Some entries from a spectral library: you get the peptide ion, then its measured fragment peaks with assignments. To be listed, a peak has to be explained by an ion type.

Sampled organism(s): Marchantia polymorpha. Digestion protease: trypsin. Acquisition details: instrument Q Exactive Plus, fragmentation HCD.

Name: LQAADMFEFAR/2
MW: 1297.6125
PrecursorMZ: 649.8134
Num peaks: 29
101.072 18 Imm-Q
102.055 16 Imm-E
120.081 11 Imm-F
172.108 19 QA-CO internal
175.119 71 y1
200.103 30 QA internal
214.155 34 a2
225.123 178 b2-NH3
242.149 484 b2
246.156 21 y2
258.109 15 AAD internal
277.118 12 FE internal
296.160 15 b3-NH3
313.186 154 b3
367.197 12 b4-NH3
376.198 15 y3-NH3
386.168 10 QAAD internal
393.223 89 y3
424.184 23 FEF internal
522.266 71 y4
584.265 139 y10-H2O 2+
669.335 142 y5
800.373 244 y6
915.400 245 y7
986.437 320 y8
1039.455 16 y9-H2O
1057.474 999 y9
1168.506 108 y10-NH3
1185.526 21 y10
Estimated probability: 0.99

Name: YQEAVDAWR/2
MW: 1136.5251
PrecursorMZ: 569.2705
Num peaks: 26
101.071 28 Imm-Q
136.075 999 Imm-Y
143.118 37 AV-CO internal
158.092 19 y1-NH3
171.112 30 AV internal
175.119 153 y1
201.087 17 EA internal
258.107 26 QE internal
264.134 24 a2
275.102 132 b2-NH3
292.128 275 b2
344.171 21 y2-NH3
361.197 27 y2
404.142 20 b3-NH3
421.169 45 b3
432.234 194 y3
478.733 144 y8-H2O 2+
492.209 21 b4
547.261 184 y4
646.333 131 y5
717.366 309 y6
828.397 105 y7-H2O
829.386 19 y7-NH3
846.408 664 y7
957.438 177 y8-NH3
974.463 51 y8
Estimated probability: 0.99